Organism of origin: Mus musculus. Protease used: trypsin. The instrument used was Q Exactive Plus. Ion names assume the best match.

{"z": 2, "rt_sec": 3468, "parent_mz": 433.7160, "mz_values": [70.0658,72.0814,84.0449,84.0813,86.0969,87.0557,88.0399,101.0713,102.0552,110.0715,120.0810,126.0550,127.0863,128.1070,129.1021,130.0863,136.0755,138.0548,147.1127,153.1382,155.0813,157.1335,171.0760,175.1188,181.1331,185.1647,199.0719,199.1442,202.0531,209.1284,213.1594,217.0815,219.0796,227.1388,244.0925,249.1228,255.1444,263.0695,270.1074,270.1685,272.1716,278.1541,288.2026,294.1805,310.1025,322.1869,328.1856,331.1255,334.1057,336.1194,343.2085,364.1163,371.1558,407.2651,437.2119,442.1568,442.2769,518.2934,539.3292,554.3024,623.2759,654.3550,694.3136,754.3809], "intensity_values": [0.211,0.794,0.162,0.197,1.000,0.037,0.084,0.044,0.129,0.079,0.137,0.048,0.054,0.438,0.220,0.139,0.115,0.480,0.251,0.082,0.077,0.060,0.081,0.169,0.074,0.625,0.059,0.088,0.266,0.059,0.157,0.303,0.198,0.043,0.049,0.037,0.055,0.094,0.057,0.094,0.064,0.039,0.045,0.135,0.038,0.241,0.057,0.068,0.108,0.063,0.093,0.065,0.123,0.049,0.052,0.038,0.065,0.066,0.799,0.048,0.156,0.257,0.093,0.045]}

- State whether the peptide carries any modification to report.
  No modification to report.

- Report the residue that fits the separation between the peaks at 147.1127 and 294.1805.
  gap=147.0678; residue=phenylalanine (F); residue mass=147.0684

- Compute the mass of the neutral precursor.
  The neutral mass is 865.417 Da, from (m/z − 1.00728) × 2.

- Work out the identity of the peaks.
  147.1127 = y1, 294.1805 = y2, 407.2651 = y3, 217.0815 = b2, 129.1021 = y1-H2O, 130.0863 = y1-NH3, 518.2934 = y4-NH3, 199.0719 = b2-H2O, 442.1568 = b4-H2O, 102.0552 = a1, 331.1255 = int SDQ, 84.0449 = Imm-E-H2O, 84.0813 = Imm-K-NH3, 86.0969 = Imm-L/I, 88.0399 = Imm-D, 101.0713 = Imm-Q, 120.0810 = Imm-F

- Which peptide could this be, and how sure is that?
  ESDQLFK [0.95]
Another precursor seems to contribute: VIDPVAPR/2 at m/z 433.76, with 175.1188 = y1, 213.1594 = b2, 272.1716 = y2, 328.1856 = b3, 343.2085 = y3, 442.2769 = y4, 539.3292 = y5, 654.3550 = y6